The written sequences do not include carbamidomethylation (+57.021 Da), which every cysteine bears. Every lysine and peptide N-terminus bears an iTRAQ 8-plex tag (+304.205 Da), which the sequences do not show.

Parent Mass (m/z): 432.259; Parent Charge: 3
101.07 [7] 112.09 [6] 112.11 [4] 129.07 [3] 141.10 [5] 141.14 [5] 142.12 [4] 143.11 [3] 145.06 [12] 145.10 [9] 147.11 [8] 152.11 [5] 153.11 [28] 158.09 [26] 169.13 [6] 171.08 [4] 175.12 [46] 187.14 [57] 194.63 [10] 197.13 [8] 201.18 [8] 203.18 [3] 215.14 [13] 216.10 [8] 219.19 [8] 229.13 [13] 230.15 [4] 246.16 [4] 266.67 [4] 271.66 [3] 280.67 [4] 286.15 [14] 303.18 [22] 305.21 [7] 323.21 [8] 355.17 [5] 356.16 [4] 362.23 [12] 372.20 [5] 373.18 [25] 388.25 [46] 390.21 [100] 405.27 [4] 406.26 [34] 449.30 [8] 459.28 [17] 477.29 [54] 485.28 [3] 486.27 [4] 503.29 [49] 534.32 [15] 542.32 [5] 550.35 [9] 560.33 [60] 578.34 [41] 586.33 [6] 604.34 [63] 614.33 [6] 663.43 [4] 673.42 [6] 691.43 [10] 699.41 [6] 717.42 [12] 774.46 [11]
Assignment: TATLTISGAR
Est. probability: 99%
Formula: C48[13C]7H99N16[15N]O18
Bonds covered: 9 of 9
Order not fixed by the main ion series: none
Interpreted peaks:
internal GA-CO: 101.07
R-NH3 immonium: 112.09
internal GA: 129.07
internal SG: 145.06
y1-NH3: 158.09
y1: 175.12
internal TL-CO: 187.14
internal TL-H2O: 197.13
internal TL: 215.14
internal SGA: 216.10
y2-NH3: 229.13
y2: 246.16
y3-NH3: 286.15
y3: 303.18
intact tag: 305.21
y4-H2O: 372.20
y4-NH3: 373.18
y4: 390.21
b1: 406.26
a2: 449.30
b2-H2O: 459.28
b2: 477.29
y5-H2O: 485.28
y5-NH3: 486.27
y5: 503.29
a3: 550.35
b3-H2O: 560.33
b3: 578.34
y6-H2O: 586.33
y6: 604.34
a4: 663.43
b4-H2O: 673.42
b4: 691.43
y7-H2O: 699.41
y7: 717.42
b5-H2O: 774.46

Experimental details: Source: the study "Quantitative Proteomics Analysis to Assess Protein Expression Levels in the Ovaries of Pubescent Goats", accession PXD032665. In terms of species, the sample is from Capra hircus. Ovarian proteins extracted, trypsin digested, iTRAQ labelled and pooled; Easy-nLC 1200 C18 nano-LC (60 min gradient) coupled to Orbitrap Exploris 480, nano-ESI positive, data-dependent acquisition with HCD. Sample conditions: strain: Anhui white goat; material: ovary; itraq mix: prepubertal and pubertal ovaries. Cleavage enzyme: trypsin.